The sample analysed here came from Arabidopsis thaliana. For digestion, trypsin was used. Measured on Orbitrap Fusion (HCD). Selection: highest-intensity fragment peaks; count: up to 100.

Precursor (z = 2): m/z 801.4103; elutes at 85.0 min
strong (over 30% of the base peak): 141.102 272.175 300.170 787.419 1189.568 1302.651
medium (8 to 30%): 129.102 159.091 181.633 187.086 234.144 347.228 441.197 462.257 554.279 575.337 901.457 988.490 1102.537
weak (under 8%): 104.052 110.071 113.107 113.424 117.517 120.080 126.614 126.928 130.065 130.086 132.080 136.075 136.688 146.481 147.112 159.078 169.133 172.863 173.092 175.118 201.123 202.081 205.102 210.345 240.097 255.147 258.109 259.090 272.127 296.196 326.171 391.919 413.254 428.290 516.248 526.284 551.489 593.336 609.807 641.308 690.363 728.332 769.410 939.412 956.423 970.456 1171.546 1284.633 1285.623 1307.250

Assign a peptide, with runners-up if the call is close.
IWLSNSNPDLDLSK
Estimated confidence: 99%
Other candidates: none

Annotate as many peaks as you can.
b2 (300.170), a2 (272.175), y7 (787.419), y11 (1189.568), y12 (1302.651), int. PDLD (441.197), imm(W) (159.091), y10 (1102.537), y9 (988.490), y8 (901.457), y4 (462.257), y5 (575.337), y2 (234.144), y3 (347.228), int. PDLDL (554.279), y1-H2O (129.102), y1 (147.112), b3 (413.254), int. SN (202.081), y12-NH3 (1285.623), y7-H2O (769.410), y11-H2O (1171.546), y12-H2O (1284.633), int. PDL (326.171), y6 (690.363), y1-NH3 (130.086), int. LS (201.123)

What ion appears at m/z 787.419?
Ion: y7. m/z: 787.419. Corresponds to the last 7 residues (PDLDLSK), charge 1+.

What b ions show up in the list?
b2 and b3.